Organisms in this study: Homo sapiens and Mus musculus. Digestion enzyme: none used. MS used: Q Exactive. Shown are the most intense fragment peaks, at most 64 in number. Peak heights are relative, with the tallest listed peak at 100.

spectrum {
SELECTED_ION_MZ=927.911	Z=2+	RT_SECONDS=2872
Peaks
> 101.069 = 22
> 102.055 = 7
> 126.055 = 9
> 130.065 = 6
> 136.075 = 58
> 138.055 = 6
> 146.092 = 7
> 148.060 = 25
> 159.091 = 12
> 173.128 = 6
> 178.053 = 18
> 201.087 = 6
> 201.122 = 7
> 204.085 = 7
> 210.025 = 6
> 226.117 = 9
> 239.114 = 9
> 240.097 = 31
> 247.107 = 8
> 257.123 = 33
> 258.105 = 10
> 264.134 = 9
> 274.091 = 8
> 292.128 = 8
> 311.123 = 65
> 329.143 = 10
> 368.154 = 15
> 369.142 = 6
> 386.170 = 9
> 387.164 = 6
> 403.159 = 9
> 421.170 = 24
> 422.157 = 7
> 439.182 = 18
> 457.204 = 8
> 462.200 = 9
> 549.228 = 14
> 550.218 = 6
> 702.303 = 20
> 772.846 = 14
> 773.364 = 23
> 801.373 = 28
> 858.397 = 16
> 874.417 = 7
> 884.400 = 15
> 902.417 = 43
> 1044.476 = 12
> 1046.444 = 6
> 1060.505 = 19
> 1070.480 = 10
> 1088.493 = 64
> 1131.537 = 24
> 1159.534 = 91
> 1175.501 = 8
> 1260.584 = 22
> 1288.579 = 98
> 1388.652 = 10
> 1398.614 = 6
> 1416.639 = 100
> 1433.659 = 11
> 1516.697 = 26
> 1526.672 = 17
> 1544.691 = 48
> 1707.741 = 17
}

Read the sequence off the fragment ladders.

Charge 2+ and m/z 927.911 put the neutral mass of the precursor at 1853.807 Da.

The y ions, taken from the C-terminus, build up from water plus a proton (19.018):
y1 148.060: +129.042 = E
y2 311.123: +163.063 = Y
y3 439.182: +128.059 = Q
End of the y ladder to MH+: 1415.63 = residues not identified by this step

Reading the b ions from the N-terminus, with a proton (1.007) as the start:
b2 201.122: +200.115 = a gap consistent with L/I + S, or T + V
b(n) 702.303: +501.181 = residues not identified by this step
b(n) 801.373: +99.070 = V
b(n) 902.417: +101.044 = T
b(n) 1088.493: +186.076 = W
b(n) 1159.534: +71.041 = A
b(n) 1288.579: +129.045 = E
b(n) 1416.639: +128.060 = Q
b(n) 1544.691: +128.052 = Q
b(n) 1707.741: +163.050 = Y
MH+ less water exceeds the last b ion by 129.06, corresponding to E

What the steps support is <200.115><501.181>VTWAEQQYE; they leave the rest open.

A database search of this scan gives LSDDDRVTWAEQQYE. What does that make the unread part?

200.115 Da is LS, whose residues add up to 200.116.
501.181 Da is DDDR, whose residues add up to 501.182.
Calculated mass 1853.807 Da; observed 1853.807 Da.

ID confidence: very high, 99%
Fragment annotation:
148.060 → y1
311.123 → y2
439.182 → y3
201.122 → b2
702.303 → b6
801.373 → b7
902.417 → b8
1088.493 → b9
1159.534 → b10
1288.579 → b11
1416.639 → b12
1544.691 → b13
772.846 → b13++
1707.741 → b14
421.170 → y3-H2O
422.157 → y3-NH3
549.228 → y4-H2O
550.218 → y4-NH3
884.400 → b8-H2O
1070.480 → b9-H2O
1398.614 → b12-H2O
1526.672 → b13-H2O
173.128 → a2
874.417 → a8
1060.505 → a9
1131.537 → a10
1260.584 → a11
1516.697 → a13
201.087 → int AE
257.123 → int QQ
264.134 → int QY-CO
292.128 → int QY
329.143 → int AEQ
387.164 → int DDR
457.204 → int AEQQ
101.069 → imm(Q)
102.055 → imm(E)
136.075 → imm(Y)
159.091 → imm(W)